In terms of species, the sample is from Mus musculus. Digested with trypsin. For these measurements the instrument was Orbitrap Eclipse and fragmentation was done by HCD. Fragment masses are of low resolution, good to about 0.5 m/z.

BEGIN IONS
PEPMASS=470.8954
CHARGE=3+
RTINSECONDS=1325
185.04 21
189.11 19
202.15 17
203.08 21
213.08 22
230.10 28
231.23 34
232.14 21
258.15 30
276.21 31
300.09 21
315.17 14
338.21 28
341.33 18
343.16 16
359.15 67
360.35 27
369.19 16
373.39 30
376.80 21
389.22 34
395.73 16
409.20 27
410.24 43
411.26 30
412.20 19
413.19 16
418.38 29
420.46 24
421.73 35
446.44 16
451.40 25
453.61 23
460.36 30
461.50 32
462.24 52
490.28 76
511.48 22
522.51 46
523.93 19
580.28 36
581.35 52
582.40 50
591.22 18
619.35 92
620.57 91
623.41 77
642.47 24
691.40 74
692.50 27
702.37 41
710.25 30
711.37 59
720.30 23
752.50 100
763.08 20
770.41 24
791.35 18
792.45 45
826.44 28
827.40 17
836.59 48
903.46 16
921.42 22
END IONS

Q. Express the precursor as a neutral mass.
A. 1409.664 Da, i.e. (m/z − 1.00728) × 3.

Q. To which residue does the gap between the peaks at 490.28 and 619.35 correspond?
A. Difference 129.07, in line with glutamate (E) (residue mass 129.04).

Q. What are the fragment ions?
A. 276.21 -> y2+ +EK, 389.22 -> y3+ +L, 460.36 -> y4+ +A, 691.40 -> y6+ +AC(+57.02), 792.45 -> y7+ +T, 921.42 -> y8+ +E, 461.50 -> y8++, 258.15 -> b2+ +RT, 359.15 -> b3+ +T, 490.28 -> b4+ +M, 619.35 -> b5+ +E, 720.30 -> b6+ +T, 791.35 -> b7+ +A, 903.46 -> y8-H2O+, 341.33 -> b3-H2O+, 692.50 -> y6+ isotope

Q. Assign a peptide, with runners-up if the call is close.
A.
1) RTTMETAC(+57.02)ALEK | 99%

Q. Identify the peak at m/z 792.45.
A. The identity of the m/z 792.45 peak is y7+: the last 7 residues (TACALEK), charge 1+.

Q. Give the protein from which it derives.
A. F-box only protein 22 (Fbxo22, Q78JE5), residues 125 to 136.

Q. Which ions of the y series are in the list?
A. y2, y3, y4, y6, y7 and y8.